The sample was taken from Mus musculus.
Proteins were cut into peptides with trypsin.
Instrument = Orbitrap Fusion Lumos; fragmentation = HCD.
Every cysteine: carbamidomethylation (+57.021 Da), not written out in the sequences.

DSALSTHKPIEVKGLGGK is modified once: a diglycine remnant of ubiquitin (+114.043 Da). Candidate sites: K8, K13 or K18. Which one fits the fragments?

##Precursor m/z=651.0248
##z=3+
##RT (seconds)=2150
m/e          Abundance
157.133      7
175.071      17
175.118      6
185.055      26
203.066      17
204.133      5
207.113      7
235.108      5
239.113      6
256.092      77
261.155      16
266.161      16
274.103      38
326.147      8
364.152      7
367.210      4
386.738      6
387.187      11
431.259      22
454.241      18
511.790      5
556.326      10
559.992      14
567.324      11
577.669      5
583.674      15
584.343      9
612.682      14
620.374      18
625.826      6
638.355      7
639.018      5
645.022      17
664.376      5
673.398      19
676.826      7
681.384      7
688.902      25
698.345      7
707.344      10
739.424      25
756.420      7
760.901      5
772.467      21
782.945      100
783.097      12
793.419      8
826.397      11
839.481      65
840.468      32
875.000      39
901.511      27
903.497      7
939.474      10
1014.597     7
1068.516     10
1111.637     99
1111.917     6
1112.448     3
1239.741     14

Compatible with y7 at 772.467, y8 at 901.511 and y10 at 1111.637: K13. Not compatible: K8. y2 at 204.133, y5 at 431.259 and b13^2+ at 760.901 will fit K13 but will not fit K18. The site of modification is K13; the peptide is DSALSTHKPIEVK(+114.04)GLGGK.

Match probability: 0.99
Ions assigned:
  175.071 a2
  185.055 b2-18
  203.066 b2
  204.133 y2
  239.113 internal TH
  256.092 b3-18
  261.155 y3
  266.161 internal HK
  274.103 b3
  326.147 internal STH
  367.210 internal THK
  386.738 y7^2+
  387.187 b4
  431.259 y5
  454.241 internal STHK
  556.326 y10^2+
  559.992 y15^3+
  583.674 y16^3+
  584.343 internal IEVK(+114.04)
  612.682 y17^3+
  620.374 y11^2+
  645.022 p-18^3+
  673.398 y6
  688.902 y12^2+
  739.424 y13^2+
  760.901 b13^2+
  772.467 y7
  782.945 y14^2+
  839.481 y15^2+
  875.000 y16^2+
  901.511 y8
  1014.597 y9
  1111.637 y10
  1239.741 y11